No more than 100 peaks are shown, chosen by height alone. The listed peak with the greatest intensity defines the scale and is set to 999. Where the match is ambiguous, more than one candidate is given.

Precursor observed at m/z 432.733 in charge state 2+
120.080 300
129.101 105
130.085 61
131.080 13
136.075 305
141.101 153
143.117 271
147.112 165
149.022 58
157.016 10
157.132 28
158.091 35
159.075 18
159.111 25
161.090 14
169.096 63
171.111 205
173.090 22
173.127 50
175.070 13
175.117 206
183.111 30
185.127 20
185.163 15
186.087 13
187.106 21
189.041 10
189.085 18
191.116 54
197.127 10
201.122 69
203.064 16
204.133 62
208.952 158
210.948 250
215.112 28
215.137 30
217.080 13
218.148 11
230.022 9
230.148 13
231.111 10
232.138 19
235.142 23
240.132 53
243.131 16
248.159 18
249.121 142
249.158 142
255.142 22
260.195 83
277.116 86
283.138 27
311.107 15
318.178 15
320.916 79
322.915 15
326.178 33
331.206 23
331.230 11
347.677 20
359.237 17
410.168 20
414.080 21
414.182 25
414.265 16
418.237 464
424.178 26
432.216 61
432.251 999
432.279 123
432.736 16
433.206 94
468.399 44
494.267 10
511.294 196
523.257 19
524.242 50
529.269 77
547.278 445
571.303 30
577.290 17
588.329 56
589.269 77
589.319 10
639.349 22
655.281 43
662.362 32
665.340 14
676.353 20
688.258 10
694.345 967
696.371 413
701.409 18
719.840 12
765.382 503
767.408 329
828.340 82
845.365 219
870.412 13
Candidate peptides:
  VAFESVGR, probability 99%
Formula: C38H61N11O12
Monoisotopic mass: 863.4501 Da
Observed mass: 863.451 Da
Order not fixed by the main ion series: none
Ion assignments: y6 (694.345); y7 (765.382); y4 (418.237); y5 (547.278); F immonium (120.080); a2 (143.117); y1 (175.117); b2 (171.111); int(FE-CO) (249.121); int(FE) (277.116); y5-H2O (529.269); int(SV-H2O) (169.096); y1-NH3 (158.091); y2-NH3 (215.112); int(SV-CO) (159.111); y3 (331.206); int(SV) (187.106); y6^2 (347.677); y2 (232.138); int(ES-CO) (189.085); b3 (318.178); int(ES) (217.080)

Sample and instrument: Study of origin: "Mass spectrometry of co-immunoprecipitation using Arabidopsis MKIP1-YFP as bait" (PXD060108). The biological source of the sample is Arabidopsis thaliana. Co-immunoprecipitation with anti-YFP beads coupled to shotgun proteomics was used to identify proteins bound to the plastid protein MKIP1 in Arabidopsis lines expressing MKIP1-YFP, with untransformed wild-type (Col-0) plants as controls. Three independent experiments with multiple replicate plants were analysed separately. The sample: strain: Col-0; extract: anti-YFP co-immunoprecipitate. The digesting enzyme was trypsin. Analysis was carried out on Q Exactive. Note that fragments of known charge are reported as if singly charged.